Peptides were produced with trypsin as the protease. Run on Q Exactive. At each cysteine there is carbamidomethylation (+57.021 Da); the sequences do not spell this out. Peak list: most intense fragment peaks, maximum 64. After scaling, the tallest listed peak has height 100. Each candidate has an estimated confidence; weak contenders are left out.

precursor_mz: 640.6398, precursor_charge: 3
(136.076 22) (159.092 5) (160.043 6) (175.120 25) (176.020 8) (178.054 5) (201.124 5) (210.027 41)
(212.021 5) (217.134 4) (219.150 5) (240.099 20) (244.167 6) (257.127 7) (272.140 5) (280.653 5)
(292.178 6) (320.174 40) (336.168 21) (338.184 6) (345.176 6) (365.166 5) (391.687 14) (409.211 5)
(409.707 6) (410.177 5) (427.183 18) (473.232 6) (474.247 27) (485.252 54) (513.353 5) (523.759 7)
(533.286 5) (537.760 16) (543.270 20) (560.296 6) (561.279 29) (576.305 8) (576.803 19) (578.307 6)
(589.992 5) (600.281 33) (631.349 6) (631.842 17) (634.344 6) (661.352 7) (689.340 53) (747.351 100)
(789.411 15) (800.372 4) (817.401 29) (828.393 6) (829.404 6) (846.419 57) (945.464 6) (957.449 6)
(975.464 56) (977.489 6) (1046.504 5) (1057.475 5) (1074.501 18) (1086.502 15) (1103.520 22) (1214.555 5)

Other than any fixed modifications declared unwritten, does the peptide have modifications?
No modification to report.

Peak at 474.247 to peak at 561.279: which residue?
Delta = 87.032; match: serine (S) (residue mass 87.032).

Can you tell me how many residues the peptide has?
15 residues long.

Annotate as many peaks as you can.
{"175.120": "y(1) +R", "338.184": "y(2) +Y", "485.252": "y(3) +F", "600.281": "y(4) +D", "747.351": "y(5) +F", "846.419": "y(6) +V", "975.464": "y(7) +E", "1103.520": "y(8) +Q", "320.174": "b(2) +RY", "474.247": "b(4) +PG", "561.279": "b(5) +S", "689.340": "b(6) +Q", "345.176": "b(6)^2+", "817.401": "b(7) +Q", "945.464": "b(8) +Q", "473.232": "b(8)^2+", "1074.501": "b(9) +E", "537.760": "b(9)^2+", "957.449": "y(7)-H2O", "1086.502": "y(8)-NH3", "1214.555": "y(9)-NH3", "543.270": "b(5)-H2O", "272.140": "b(5)-H2O^2+", "336.168": "b(6)-H2O^2+", "800.372": "b(7)-NH3", "1057.475": "b(9)-NH3", "292.178": "a(2)", "533.286": "a(5)", "1046.504": "a(9)", "257.127": "int. QQ", "136.076": "Y immonium"}

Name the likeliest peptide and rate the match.
RYPGSQQQEVFDFYR
Confidence: 99%
Close rivals: nothing close